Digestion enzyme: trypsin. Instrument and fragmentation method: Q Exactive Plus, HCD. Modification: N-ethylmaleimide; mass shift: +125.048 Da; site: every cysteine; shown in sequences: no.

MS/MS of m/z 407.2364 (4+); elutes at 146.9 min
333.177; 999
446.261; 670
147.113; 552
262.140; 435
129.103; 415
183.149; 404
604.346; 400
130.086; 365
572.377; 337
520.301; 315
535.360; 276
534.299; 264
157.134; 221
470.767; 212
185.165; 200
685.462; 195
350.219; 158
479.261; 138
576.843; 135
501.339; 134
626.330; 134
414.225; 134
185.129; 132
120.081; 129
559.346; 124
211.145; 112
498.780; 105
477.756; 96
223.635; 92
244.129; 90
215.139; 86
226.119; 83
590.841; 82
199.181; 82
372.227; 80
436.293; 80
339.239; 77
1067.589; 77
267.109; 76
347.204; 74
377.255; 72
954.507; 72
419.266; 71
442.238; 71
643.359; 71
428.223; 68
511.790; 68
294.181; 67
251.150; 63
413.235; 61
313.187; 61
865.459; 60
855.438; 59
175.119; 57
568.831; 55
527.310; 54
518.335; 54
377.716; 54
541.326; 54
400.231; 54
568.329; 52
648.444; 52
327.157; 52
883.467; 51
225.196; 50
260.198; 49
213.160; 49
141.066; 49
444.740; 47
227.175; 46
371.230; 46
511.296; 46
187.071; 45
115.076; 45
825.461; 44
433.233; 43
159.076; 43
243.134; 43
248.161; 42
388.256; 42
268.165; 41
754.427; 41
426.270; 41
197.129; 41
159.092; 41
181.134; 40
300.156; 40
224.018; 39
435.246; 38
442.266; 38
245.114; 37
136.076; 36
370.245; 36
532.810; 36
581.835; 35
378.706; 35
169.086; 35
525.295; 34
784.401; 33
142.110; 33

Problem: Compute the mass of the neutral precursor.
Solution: 1624.916 Da, calculated as (m/z − 1.00728) × 4.

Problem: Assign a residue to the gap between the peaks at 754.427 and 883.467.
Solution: The difference is 129.040, which corresponds to glutamate (E), residue mass 129.043.

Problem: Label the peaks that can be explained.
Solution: y1+ +K (147.113); y2+ +D (262.140); y3+ +A (333.177); y4+ +L (446.261); y4++ (223.635); y5+ +L (559.346); b2+ +VL (213.160); b3+ +H (350.219); b4+ +E (479.261); b5+ +F (626.330); b6+ +K (754.427); b6++ (377.716); b7+ +E (883.467); b7++ (442.238); b8++ +L (498.780); b9+ +A (1067.589); b9++ (534.299); b10++ +L (590.841); y1-H2O+ (129.103); y1-NH3+ (130.086); y2-H2O+ (244.129); y2-NH3+ (245.114); b7-H2O+ (865.459); b7-H2O++ (433.233); b9-H2O++ (525.295); b10-H2O++ (581.835); a2+ (185.165); LA-CO internal (157.134); AD-CO internal (159.076); LA internal (185.129); AD internal (187.071); LL-CO internal (199.181); EL-CO internal (215.139); LL internal (227.175); EL internal (243.134); LH internal (251.150); HE internal (267.109); LAD internal (300.156); KEL internal (371.230); KELA internal (442.266); immonium F (120.081)

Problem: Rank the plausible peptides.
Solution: VLHEFKELALLADK (near certain, 99%)
Probable second peptide in the scan: KLPPVLAIQLK, charge 3, m/z 407.28; its peaks: y2+ (260.198); b3+ (339.239); y3+ (388.256); b4+ (436.293); y4+ (501.339); b5+ (535.360); y5+ (572.377); b6+ (648.444); y6+ (685.462)